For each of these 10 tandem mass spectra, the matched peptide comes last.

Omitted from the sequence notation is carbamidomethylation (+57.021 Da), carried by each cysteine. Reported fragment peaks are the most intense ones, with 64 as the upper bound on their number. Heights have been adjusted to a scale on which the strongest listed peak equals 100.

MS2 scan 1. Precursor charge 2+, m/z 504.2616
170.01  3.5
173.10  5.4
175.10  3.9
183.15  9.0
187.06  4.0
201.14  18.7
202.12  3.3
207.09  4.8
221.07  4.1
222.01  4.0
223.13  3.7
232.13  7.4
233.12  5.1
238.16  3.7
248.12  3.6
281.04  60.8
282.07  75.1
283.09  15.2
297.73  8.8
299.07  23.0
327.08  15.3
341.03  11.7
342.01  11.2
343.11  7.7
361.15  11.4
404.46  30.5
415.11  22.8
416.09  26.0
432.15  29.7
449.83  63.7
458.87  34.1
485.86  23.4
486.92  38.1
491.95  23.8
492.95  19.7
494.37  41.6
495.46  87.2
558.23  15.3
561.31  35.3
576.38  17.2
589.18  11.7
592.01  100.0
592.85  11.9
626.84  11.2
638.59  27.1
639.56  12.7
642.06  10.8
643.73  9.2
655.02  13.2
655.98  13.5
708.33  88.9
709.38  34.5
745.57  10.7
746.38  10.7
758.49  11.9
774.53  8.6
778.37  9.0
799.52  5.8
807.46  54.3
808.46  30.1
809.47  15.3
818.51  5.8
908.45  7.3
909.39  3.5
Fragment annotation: 708.33 is y6; 495.46 is p-H2O^2; 281.04 is y5^2; 807.46 is y7; 561.31 is y5; 709.38 is y6 isotope; 404.46 is y7^2; 808.46 is y7 isotope; 432.15 is y4; 201.14 is b2; 576.38 is b5; 558.23 is b5-H2O; 758.49 is b7-H2O; 361.15 is y3; 183.15 is b2-H2O; 232.13 is y2; 908.45 is y8; 173.10 is a2; 175.10 is y1; 909.39 is y8 isotope
ID: VTVFEAEGR
Assignment confidence: secure, 99%
Theoretical neutral mass: 1006.5084 Da
Bonds covered: 8 of 8
Order not fixed by the main ion series: none

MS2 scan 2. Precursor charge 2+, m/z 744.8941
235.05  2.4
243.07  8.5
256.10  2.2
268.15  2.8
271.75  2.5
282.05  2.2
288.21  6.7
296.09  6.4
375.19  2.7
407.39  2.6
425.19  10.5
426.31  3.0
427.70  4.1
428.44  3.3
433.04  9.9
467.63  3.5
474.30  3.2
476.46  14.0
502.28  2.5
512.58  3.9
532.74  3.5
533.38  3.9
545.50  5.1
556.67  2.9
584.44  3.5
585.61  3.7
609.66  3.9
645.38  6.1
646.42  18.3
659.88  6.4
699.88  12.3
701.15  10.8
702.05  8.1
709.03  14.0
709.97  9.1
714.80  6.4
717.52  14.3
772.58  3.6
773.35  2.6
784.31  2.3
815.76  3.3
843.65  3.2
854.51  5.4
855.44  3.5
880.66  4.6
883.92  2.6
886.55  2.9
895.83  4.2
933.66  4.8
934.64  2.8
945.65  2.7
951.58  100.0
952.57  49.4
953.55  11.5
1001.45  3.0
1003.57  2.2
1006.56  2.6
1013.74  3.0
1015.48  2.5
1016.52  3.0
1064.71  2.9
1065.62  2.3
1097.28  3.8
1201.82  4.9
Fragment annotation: 951.58 is y9; 952.57 is y9 isotope; 646.42 is y6; 717.52 is y7; 476.46 is y9^2; 425.19 is b4; 288.21 is y2; 296.09 is b3; 854.51 is y8; 545.50 is y5; 1201.82 is b12; 933.66 is y9-H2O; 772.58 is b7; 855.44 is y8 isotope; 843.65 is b8; 474.30 is y4; 426.31 is b4 isotope; 1064.71 is y10; 268.15 is a3; 407.39 is b4-H2O; 1015.48 is b10; 1065.62 is y10 isotope
ID: (pyro)-QALEIPHATAGELR
Assignment confidence: secure, 99%
Theoretical neutral mass: 1487.7732 Da
Bonds covered: 9 of 13
Order not fixed by the main ion series: Q1-L3, G11-E12, L13-R14

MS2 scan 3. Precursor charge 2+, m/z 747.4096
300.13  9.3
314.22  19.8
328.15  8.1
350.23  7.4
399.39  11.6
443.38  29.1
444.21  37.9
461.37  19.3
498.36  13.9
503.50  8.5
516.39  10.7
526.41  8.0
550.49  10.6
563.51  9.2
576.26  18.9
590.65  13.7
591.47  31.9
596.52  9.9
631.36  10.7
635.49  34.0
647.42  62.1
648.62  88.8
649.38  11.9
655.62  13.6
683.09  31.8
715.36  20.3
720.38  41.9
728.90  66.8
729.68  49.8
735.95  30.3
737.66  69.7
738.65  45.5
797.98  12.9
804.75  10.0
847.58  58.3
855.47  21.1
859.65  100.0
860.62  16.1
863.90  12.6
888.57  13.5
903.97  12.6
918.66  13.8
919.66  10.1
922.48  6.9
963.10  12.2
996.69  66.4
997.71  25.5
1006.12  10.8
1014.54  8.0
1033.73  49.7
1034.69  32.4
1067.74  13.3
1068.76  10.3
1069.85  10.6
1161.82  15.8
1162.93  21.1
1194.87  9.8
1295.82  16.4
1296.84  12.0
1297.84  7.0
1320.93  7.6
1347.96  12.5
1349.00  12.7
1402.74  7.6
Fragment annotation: 859.65 is y7; 648.62 is y11^2; 996.69 is y8; 647.42 is y5; 847.58 is b8; 1033.73 is b10; 635.49 is b6; 1034.69 is b10 isotope; 443.38 is y3-H2O; 997.71 is y8 isotope; 314.22 is b3; 461.37 is y3; 576.26 is y4; 1295.82 is y11; 860.62 is y7 isotope; 1161.82 is b11; 498.36 is b5; 918.66 is b9; 1067.74 is y9; 1349.00 is b12 isotope; 1347.96 is b12; 1296.84 is y11 isotope; 399.39 is a4; 1068.76 is y9 isotope; 919.66 is b9 isotope
ID: VVDLAHIVADQWK
Assignment confidence: secure, 99%
Theoretical neutral mass: 1492.8038 Da
Bonds covered: 10 of 12
Order not fixed by the main ion series: I7-V8

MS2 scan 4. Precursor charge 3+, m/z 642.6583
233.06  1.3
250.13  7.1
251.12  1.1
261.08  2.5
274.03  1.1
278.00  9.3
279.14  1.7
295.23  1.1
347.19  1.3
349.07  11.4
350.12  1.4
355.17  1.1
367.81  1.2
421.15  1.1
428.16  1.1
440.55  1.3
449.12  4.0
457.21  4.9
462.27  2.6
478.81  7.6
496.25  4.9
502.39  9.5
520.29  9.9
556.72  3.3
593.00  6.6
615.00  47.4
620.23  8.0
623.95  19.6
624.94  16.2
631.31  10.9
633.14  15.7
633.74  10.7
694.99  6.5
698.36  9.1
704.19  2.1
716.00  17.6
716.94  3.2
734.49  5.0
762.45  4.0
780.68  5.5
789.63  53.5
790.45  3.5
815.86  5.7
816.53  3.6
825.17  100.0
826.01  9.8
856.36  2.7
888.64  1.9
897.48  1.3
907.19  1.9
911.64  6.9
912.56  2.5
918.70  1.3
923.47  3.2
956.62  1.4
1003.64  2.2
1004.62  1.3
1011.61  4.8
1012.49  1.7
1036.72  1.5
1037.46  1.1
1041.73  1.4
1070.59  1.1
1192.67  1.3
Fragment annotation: 825.17 is y17^2; 789.63 is y16^2; 615.00 is y13^2; 716.00 is y15^2; 633.14 is y7; 349.07 is b3; 520.29 is y6; 278.00 is b2; 698.36 is b6; 250.13 is a2; 694.99 is b13-H2O^2; 734.49 is y8; 496.25 is b4; 449.12 is y5; 923.47 is b8; 462.27 is b8^2; 1003.64 is y11; 704.19 is b13^2; 350.12 is b3 isotope; 1004.62 is y11 isotope
ID: NYAFSDPKPTATIASGGTK
Assignment confidence: secure, 99%
Theoretical neutral mass: 1924.9531 Da
Bonds covered: 9 of 18
Order not fixed by the main ion series: N1-Y2, S5-D6, P7-K8, P9-A11, S15-K19

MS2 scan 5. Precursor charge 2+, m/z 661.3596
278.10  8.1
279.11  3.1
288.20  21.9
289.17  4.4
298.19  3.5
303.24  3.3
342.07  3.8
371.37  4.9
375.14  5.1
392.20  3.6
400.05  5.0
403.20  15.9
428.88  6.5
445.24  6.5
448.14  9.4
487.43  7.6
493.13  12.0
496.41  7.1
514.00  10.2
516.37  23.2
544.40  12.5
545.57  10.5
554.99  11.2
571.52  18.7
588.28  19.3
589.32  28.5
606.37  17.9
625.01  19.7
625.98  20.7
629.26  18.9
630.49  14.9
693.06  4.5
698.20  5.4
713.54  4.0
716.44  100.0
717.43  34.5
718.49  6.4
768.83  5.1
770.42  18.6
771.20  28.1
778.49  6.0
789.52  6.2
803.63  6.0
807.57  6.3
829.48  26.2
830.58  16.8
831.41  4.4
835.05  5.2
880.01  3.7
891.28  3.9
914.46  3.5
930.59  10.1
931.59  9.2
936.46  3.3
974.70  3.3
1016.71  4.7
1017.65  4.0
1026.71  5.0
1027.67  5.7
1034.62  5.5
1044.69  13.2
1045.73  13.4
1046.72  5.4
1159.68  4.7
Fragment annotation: 716.44 is y6; 717.43 is y6 isotope; 589.32 is b5-NH3; 829.48 is y7; 516.37 is y4; 288.20 is y2; 588.28 is b5-H2O; 629.26 is y5; 606.37 is b5; 830.58 is y7 isotope; 403.20 is y3; 1044.69 is y9; 493.13 is b4; 514.00 is y9-H2O^2; 930.59 is y8; 278.10 is b2; 778.49 is a7; 1027.67 is y9-NH3; 1034.62 is b9; 375.14 is b3-NH3; 392.20 is b3
ID: YNNTISILDLR
Assignment confidence: secure, 99%
Theoretical neutral mass: 1320.7038 Da
Bonds covered: 8 of 10
Order not fixed by the main ion series: Y1-N2, L10-R11

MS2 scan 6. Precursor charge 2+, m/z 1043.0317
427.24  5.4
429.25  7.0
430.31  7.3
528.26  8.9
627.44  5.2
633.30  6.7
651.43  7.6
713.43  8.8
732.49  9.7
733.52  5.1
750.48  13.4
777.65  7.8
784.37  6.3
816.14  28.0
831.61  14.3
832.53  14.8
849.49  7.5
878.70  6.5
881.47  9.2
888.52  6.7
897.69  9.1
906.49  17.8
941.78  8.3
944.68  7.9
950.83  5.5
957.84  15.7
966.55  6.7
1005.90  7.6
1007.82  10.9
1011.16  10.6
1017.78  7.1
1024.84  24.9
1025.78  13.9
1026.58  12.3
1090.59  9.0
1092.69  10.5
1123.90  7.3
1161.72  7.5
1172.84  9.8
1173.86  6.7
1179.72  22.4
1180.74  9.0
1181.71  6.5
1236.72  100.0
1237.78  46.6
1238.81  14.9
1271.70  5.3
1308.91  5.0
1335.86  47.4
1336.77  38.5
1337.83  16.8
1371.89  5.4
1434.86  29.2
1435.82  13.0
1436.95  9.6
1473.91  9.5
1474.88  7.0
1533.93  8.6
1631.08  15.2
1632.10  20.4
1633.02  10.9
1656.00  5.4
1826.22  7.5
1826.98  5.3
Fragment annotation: 1236.72 is y12; 1335.86 is y13; 1237.78 is y12 isotope; 1336.77 is y13 isotope; 1434.86 is y14; 816.14 is y16^2; 1179.72 is y11 or b12; 906.49 is y8 or b9; 1631.08 is y16; 832.53 is b8-NH3; 831.61 is b8-H2O; 750.48 is b7; 1435.82 is y14 isotope; 1092.69 is y10; 732.49 is b7-H2O; 897.69 is y17^2; 1533.93 is y15; 777.65 is y7; 651.43 is b6; 849.49 is b8; 430.31 is y4; 633.30 is b6-H2O; 878.70 is a9; 427.24 is a4; 1656.00 is b16; 733.52 is b7-H2O isotope; 1308.91 is b13
ID: FGSYPVVVGSSVEM(ox)AEAVLK
Assignment confidence: secure, 99%
Theoretical neutral mass: 2084.0500 Da
Bonds covered: 9 of 19
Order not fixed by the main ion series: F1-S3, G9-S10, S11-E13, M14-E16, A17-K20

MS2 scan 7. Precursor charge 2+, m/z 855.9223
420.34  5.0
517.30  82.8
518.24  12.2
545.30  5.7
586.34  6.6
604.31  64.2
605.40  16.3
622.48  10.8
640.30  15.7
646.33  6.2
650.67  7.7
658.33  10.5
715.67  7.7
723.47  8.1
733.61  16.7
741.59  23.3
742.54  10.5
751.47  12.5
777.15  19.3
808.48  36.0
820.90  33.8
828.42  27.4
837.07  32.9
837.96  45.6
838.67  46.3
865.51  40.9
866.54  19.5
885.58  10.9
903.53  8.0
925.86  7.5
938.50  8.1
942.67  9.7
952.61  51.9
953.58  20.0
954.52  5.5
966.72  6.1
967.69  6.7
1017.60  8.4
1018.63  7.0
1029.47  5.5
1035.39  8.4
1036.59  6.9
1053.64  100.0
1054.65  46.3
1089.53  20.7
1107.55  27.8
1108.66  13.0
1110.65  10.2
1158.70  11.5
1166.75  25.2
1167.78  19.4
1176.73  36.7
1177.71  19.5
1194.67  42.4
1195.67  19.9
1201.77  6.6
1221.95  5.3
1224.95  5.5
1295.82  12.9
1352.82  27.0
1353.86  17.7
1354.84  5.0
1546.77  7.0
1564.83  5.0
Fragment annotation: 1053.64 is y10; 517.30 is y4; 604.31 is y5; 952.61 is y9; 1054.65 is y10 isotope; 1194.67 is b13; 865.51 is y8; 1176.73 is b13-H2O; 808.48 is y7; 1107.55 is b12; 828.42 is b9-H2O; 1352.82 is y13; 1166.75 is y11; 741.59 is b8-H2O; 1089.53 is b12-H2O; 953.58 is y9 isotope; 1195.67 is b13 isotope; 866.54 is y8 isotope; 1177.71 is b13-H2O isotope; 1167.78 is y11 isotope; 777.15 is y15^2; 1353.86 is y13 isotope; 733.61 is y14^2; 605.40 is y5 isotope; 640.30 is b7-H2O; 1108.66 is b12 isotope; 1295.82 is y12; 751.47 is y6; 518.24 is y4 isotope; 885.58 is b10-H2O; 658.33 is b7; 742.54 is b8-H2O isotope; 942.67 is b11-H2O; 903.53 is b10; 1546.77 is b16-H2O; 586.34 is y5-H2O; 545.30 is b6; 1564.83 is b16; 420.34 is y3
ID: GTSIGEITSGGFSPCLK
Assignment confidence: secure, 99%
Theoretical neutral mass: 1709.8294 Da
Bonds covered: 14 of 16
Protein: Aminomethyltransferase (D5086_0000148960, A0A4U5Q5I6)
Order not fixed by the main ion series: G1-T2, C15-L16

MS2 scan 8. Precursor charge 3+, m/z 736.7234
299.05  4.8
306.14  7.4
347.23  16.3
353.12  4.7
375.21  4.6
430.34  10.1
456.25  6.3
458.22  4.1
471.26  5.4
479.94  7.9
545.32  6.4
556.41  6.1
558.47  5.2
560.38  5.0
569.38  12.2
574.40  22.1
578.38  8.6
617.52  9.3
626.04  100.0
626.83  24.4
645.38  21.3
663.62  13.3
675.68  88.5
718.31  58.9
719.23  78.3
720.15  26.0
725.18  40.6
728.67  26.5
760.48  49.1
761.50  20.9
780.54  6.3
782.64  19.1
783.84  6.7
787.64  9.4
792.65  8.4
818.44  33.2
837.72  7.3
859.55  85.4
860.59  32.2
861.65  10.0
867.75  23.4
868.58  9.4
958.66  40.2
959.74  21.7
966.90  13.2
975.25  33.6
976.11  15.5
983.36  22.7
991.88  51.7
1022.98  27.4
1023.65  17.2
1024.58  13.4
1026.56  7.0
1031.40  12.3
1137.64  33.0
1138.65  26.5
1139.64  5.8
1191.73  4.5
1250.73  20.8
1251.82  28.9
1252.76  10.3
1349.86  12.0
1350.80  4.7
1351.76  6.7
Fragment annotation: 626.04 is b12^2; 675.68 is b13^2; 859.55 is y8; 991.88 is y19^2; 760.48 is y7; 725.18 is b14^2; 958.66 is y9; 975.25 is b19^2; 1137.64 is b11; 860.59 is y8 isotope; 1138.65 is b11 isotope; 867.75 is b17^2; 574.40 is y5; 959.74 is y9 isotope; 645.38 is y6; 761.50 is y7 isotope; 1250.73 is b12; 782.64 is b15^2; 1023.65 is b10; 347.23 is y3; 1024.58 is b10 isotope; 1031.40 is b20^2; 569.38 is b11^2; 1349.86 is b13; 430.34 is y8^2; 479.94 is y9^2; 456.25 is b5; 556.41 is y5-H2O; 560.38 is b11-H2O^2; 1350.80 is b13 isotope; 458.22 is y4-NH3
ID: LIGGDSDFFANLVVDAVQSIK
Assignment confidence: secure, 99%
Theoretical neutral mass: 2207.1474 Da
Bonds covered: 13 of 20
Protein: Uncharacterized protein (D5086_025730, A0ACC4AZY1)
Order not fixed by the main ion series: G3-D5, S6-A10

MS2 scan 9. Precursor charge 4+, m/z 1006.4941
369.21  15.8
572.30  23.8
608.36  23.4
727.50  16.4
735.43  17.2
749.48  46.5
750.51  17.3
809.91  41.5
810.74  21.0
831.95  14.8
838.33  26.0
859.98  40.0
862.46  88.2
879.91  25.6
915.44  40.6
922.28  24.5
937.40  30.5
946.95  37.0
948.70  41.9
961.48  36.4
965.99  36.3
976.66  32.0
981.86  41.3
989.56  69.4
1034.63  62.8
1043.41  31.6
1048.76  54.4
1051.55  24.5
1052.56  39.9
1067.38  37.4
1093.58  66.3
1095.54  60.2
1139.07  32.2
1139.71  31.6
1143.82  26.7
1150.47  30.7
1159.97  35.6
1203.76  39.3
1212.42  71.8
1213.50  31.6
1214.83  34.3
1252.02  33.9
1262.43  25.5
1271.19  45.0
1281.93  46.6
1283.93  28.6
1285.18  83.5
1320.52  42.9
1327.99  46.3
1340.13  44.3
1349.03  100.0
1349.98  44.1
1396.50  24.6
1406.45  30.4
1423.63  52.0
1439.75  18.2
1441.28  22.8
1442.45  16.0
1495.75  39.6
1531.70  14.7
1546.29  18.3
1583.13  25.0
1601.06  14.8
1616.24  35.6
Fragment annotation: 1349.03 is y26^2; 862.46 is y8; 1212.42 is y23^2; 1034.63 is y10; 749.48 is y7; 1327.99 is b13; 1320.52 is y25^2; 946.95 is b19^2; 1214.83 is b12; 1150.47 is y34^3; 1143.82 is b11; 1262.43 is y12; 1396.50 is y27-H2O^2; 750.51 is y7 isotope; 1601.06 is b16
ID: LTCISPTSAVIALGSEM(ox)SGGIEDVRAEDITAIDSESGVR
Assignment confidence: probable, 90%
Theoretical neutral mass: 4021.9460 Da
Bonds covered: 11 of 38
Order not fixed by the main ion series: L1-S5, P6-I11, S15-E16, M17-G19, G20-E27, D28-I29, T30-A31, D33-R39

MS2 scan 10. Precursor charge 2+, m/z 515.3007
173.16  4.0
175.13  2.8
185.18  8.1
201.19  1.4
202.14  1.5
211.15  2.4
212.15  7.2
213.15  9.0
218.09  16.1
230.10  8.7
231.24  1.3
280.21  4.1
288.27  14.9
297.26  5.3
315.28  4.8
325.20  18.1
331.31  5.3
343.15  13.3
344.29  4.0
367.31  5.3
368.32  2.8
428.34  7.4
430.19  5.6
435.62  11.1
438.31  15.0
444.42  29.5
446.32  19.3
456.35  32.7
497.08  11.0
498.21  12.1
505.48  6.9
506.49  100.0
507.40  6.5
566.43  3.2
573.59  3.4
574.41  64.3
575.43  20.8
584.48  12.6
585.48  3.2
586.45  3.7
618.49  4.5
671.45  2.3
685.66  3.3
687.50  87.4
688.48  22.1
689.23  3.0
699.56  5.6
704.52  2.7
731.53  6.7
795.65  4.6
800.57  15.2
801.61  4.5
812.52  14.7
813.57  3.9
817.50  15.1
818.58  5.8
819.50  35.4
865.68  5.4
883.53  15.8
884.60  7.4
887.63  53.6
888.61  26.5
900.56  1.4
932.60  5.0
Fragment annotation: 506.49 is p-H2O^2; 687.50 is y6; 574.41 is y5; 887.63 is y8; 456.35 is b5; 444.42 is y8^2; 888.61 is y8 isotope; 688.48 is y6 isotope; 575.43 is y5 isotope; 446.32 is y4; 325.20 is b4-H2O; 218.09 is y2; 883.53 is b9; 800.57 is y7; 438.31 is b5-H2O; 812.52 is b8; 343.15 is b4; 584.48 is b6; 213.15 is b3-NH3; 230.10 is b3; 884.60 is b9 isotope; 212.15 is b3-H2O; 699.56 is b7; 865.68 is b9-H2O; 331.31 is y3; 315.28 is a4; 801.61 is y7 isotope; 813.57 is b8 isotope; 585.48 is b6 isotope; 566.43 is b6-H2O; 671.45 is a7; 202.14 is a3; 201.19 is y2-NH3
ID: AASLLQDLAK
Assignment confidence: secure, 99%
Theoretical neutral mass: 1028.5866 Da
Bonds covered: 8 of 9
Order not fixed by the main ion series: none

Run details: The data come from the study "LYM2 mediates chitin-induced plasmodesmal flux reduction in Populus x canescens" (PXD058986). The analysed material came from Populus tremula x Populus alba. The study asks whether poplar LYM2 paralogs and PcLYM2-2 splice variants are made as proteins and bind chitin. Leaf protein extracts of soil-grown grey poplar were enriched on chitin magnetic beads, and the pull-downs were separated by SDS-PAGE, digested in-gel and analysed by LC-MS/MS; there is no control group. Protease used: trypsin. Source instrument: LTQ Orbitrap Velos. Fragment masses are of low resolution, good to about 0.5 m/z.